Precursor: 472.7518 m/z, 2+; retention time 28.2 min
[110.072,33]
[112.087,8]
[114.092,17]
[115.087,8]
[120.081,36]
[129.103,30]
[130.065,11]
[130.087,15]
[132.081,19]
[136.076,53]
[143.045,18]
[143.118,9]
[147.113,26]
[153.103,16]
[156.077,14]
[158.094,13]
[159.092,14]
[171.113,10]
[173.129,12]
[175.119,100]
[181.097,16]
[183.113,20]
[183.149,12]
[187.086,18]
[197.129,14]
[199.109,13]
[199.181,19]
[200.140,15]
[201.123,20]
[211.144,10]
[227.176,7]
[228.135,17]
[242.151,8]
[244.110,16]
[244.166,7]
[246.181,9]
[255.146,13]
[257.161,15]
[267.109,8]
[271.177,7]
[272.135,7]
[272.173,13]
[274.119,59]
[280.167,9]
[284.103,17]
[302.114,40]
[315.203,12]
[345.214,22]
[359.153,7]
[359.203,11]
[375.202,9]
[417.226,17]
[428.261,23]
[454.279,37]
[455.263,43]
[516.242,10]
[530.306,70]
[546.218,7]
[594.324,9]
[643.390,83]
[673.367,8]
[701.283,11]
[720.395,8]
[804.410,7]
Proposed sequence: DWILQNR
Confidence in the match: probable
Calculated monoisotopic mass: 943.4876 Da
Error: +1.6 ppm
Explained intensity: 33%
Cleavages seen: 3 of 6
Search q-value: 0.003
Protein match: Very large A-kinase anchor protein (CRYBG3, Q68DQ2)
Location: 2361-2367
Species: Homo sapiens
Ion assignments: 175.119 y1+, 643.390 y5+, 530.306 y4+, 274.119 a2+, 302.114 b2+, 284.103 b2-H2O+, 159.092 imm. W, 158.094 y1-NH3+, 112.087 imm. R-NH3, 272.135 y2-NH3+

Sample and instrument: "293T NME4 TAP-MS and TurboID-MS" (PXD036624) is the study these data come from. The material is from Homo sapiens. Sample conditions: strain: HEK293T; material: cells; treatment: bait: NME4. The protein sample was treated with trypsin for digestion. Mass spectrometer Q Exactive HF, fragmentation HCD.